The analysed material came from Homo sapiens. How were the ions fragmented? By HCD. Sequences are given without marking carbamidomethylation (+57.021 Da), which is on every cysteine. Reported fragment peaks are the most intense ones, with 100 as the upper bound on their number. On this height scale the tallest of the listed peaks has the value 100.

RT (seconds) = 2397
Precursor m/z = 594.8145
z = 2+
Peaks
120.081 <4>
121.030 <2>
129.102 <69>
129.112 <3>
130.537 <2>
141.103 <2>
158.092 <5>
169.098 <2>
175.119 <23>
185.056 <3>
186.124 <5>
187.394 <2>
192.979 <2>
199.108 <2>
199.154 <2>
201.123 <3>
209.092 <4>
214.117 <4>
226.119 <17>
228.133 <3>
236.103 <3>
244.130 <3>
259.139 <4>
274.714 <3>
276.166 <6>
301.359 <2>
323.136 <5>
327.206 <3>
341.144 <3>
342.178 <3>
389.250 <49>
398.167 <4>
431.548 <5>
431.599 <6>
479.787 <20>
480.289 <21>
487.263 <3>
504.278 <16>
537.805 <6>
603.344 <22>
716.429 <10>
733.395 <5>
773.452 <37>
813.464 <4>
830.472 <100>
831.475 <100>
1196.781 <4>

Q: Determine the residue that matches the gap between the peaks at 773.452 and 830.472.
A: The peaks are 57.020 apart, matching glycine (G) with residue mass 57.021.

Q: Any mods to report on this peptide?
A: No, none.

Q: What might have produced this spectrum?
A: DDKGGLVDITR (confidence 99%)

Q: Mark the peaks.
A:
158.092 → y1-NH3
175.119 → y1
186.124 → int(KG)
228.133 → int(GGL)
244.130 → int(DK)
259.139 → y2-NH3
276.166 → y2
341.144 → b3-H2O
389.250 → y3
398.167 → b4-H2O
479.787 → y9^2
480.289 → y9^2 isotope
504.278 → y4
603.344 → y5
716.429 → y6
773.452 → y7
830.472 → y8
831.475 → y8 isotope

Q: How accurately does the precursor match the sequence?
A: The theoretical m/z is 594.8146, which gives an error of -0.1 ppm.